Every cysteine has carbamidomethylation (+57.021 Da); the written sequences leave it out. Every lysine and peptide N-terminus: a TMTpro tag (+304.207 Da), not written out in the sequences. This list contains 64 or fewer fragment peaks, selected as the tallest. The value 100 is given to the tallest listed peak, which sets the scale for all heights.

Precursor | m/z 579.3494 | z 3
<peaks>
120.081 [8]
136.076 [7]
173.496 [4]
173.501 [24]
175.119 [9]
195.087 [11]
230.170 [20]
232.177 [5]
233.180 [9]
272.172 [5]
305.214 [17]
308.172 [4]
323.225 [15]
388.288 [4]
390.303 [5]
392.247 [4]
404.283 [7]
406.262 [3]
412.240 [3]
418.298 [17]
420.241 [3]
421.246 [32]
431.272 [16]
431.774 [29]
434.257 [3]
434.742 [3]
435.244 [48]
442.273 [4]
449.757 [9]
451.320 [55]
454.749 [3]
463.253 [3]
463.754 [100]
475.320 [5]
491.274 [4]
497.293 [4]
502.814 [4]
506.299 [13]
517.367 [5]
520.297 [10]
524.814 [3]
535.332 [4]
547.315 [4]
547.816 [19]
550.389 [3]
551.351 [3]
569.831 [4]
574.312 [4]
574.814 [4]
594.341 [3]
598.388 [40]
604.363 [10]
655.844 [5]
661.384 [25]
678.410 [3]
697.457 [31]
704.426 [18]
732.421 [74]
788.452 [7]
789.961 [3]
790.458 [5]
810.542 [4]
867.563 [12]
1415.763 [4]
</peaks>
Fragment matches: 120.081 immonium F | 195.087 int HG | 305.214 cleaved tag | 308.172 int HGI | 390.303 a1+ | 418.298 b1+ | 421.246 y9+++ | 435.244 b6++ | 451.320 y1+ | 454.749 b7-H2O++ | 463.754 b7++ | 475.320 b2+ | 502.814 y6++ | 520.297 b8++ | 569.831 b9++ | 598.388 y2+ | 604.363 b3+ | 661.384 b4+ | 697.457 y3+ | 704.426 a5+ | 732.421 b5+ | 810.542 y4+ | 867.563 y5+
Match: IGEGAHGIVFK - secure
Modifications: only the fixed ones
Elemental formula: C68[13C]14H132N16[15N]4O20
Monoisotopic mass: 1735.0278 Da
Mass error: -0.8 ppm
Explained intensity: 65%
Cleavages seen: 10 of 10
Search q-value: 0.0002

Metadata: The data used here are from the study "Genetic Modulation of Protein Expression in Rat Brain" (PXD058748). Species: Rattus norvegicus. Conditions of this sample: material: whole brain. Digestion of the proteins employed trypsin. Acquisition: HCD on Orbitrap Fusion.